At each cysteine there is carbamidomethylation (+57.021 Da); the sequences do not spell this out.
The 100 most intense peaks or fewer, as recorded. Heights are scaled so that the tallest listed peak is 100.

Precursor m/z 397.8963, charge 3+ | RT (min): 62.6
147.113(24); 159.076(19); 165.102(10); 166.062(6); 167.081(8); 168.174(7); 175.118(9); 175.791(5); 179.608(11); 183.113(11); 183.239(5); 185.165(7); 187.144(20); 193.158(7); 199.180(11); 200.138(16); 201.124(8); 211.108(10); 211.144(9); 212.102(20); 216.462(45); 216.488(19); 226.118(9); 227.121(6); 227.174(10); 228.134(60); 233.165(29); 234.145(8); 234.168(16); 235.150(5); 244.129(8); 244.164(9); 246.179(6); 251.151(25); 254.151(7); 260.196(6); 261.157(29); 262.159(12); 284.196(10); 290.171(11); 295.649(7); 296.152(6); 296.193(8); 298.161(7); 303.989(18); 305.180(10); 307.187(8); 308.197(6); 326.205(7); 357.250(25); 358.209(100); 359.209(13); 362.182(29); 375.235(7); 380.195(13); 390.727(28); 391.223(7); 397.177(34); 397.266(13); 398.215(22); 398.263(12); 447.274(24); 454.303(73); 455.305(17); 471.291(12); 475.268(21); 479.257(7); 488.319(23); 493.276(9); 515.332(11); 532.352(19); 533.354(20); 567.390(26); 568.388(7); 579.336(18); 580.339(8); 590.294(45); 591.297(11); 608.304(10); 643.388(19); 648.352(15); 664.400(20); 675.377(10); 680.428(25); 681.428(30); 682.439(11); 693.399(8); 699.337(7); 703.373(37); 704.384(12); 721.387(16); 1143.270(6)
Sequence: ELHIN(+0.98)LIPNK - very strong
Elemental formula: C54H90N14O16; Theoretical neutral mass: 1190.6659 Da; Intensity explained: 26%; Backbone bonds with an ion: 7 of 9; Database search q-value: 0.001; Measured neutral mass: 1190.667 Da
Annotation: 358.209 y(3) | 590.294 b(5)-H2O | 703.373 b(6)-H2O | 362.182 b(3)-H2O | 261.157 y(2) | 147.113 y(1) | 721.387 b(6) | 380.195 b(3) | 359.209 y(3) M+1 | 471.291 y(4) | 262.159 y(2) M+1 | 179.608 y(3)++ | 591.297 b(5)-H2O M+1 | 608.304 b(5) | 493.276 b(4) | 244.129 y(2)-NH3 | 295.649 b(5)-H2O++ | 479.257 internal LHIN(+0.98)

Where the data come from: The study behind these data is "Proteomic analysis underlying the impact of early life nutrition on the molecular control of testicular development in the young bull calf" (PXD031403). The sample material stems from Bos taurus. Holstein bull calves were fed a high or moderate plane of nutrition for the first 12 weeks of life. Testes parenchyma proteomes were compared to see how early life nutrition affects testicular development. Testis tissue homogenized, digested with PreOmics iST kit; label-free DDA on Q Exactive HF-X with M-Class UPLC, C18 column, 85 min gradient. Recorded for this sample: material: testes parenchyma. Peptides were generated by digestion with trypsin. For these spectra the fragmentation method was HCD.